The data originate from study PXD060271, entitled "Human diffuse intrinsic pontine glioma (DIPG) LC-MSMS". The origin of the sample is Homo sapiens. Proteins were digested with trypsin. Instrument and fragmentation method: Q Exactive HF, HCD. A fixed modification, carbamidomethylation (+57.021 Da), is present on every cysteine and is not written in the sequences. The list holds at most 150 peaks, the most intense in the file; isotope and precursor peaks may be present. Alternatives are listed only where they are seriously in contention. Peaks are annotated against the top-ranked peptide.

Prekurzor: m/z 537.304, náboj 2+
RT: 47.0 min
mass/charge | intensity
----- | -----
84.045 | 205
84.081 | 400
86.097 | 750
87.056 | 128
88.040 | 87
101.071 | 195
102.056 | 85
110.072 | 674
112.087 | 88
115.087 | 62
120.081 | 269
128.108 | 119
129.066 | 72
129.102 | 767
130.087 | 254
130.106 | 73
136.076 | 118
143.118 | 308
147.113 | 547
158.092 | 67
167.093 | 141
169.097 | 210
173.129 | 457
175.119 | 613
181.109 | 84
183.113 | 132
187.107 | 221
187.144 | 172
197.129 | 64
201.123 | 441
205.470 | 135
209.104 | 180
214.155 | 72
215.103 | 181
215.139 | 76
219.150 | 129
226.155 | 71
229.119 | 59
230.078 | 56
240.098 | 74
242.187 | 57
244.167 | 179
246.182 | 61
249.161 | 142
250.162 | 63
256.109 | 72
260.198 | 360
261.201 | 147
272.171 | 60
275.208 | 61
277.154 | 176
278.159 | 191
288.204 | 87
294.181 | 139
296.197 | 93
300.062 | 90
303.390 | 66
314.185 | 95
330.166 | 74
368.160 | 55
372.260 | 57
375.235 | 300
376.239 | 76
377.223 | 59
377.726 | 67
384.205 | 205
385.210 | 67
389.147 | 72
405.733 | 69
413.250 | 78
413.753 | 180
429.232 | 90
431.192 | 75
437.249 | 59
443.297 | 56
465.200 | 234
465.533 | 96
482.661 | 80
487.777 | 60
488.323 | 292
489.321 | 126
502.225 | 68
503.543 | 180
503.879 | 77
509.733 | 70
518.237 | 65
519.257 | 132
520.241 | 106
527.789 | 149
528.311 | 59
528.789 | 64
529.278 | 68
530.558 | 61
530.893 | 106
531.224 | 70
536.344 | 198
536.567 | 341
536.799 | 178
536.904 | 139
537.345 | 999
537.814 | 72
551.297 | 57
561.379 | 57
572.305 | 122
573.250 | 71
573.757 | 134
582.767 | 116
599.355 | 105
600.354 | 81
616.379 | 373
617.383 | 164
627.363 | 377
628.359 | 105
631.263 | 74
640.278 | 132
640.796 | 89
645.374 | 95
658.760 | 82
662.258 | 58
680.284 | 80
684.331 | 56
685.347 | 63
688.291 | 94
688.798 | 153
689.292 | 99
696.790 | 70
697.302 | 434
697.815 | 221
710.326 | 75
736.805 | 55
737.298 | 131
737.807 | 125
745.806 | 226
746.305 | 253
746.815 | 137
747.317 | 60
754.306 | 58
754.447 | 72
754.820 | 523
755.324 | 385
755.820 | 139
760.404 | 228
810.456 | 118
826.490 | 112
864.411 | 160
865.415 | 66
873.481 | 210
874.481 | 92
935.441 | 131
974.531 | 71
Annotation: 147.113 y1, 244.167 y2, 372.260 y3, 443.297 y4, 645.374 y5, 760.404 y6, 873.481 y7, 437.249 y7++, 974.531 y8, 487.777 y8++, 201.123 b2, 429.232 b4, 129.102 y1-H2O, 130.087 y1-NH3, 226.155 y2-H2O, 183.113 b2-H2O, 296.197 b3-H2O, 684.331 b6-H2O, 173.129 a2, 84.081 immonium K-NH3, 86.097 immonium L/I, 88.040 immonium D, 130.106 y1-H2O 13C, 874.481 y7 13C
Matches:
#1 VTLDW[Oxidation]AKPK	0.65